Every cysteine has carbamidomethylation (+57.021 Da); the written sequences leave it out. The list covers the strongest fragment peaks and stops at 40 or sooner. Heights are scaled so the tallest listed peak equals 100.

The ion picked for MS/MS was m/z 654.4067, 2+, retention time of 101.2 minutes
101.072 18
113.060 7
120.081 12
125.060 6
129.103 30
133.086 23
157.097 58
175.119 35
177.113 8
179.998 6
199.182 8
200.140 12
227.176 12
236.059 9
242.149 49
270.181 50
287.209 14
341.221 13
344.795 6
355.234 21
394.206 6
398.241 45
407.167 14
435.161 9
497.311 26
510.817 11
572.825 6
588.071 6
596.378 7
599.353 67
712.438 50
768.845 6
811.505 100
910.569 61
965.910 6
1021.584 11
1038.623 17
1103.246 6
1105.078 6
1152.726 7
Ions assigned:
y7 811.505
y5 599.353
y8 910.569
b1 157.097
b2 270.181
y6 712.438
internal-LQ 242.149
b3 398.241
y1 175.119
a1 129.103
b4 497.311
imm. Q 101.072
y9 1038.623
internal-LQV 341.221
y9-H2O++ 510.817
b5 596.378
Putative IDs:
1. [Carbamyl]-LLQVVLPIVDR	probable
Theoretical neutral mass: 1306.7973 Da
Explained intensity: 74%
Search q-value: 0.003
Neutral mass: 1306.799 Da
Order not shown by the fragments: P7-D10

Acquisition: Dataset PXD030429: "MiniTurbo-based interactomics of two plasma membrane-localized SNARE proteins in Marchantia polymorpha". The sample was obtained from Marchantia polymorpha. Protein cleavage by trypsin. Precursors were fragmented using HCD; instrument: Q Exactive.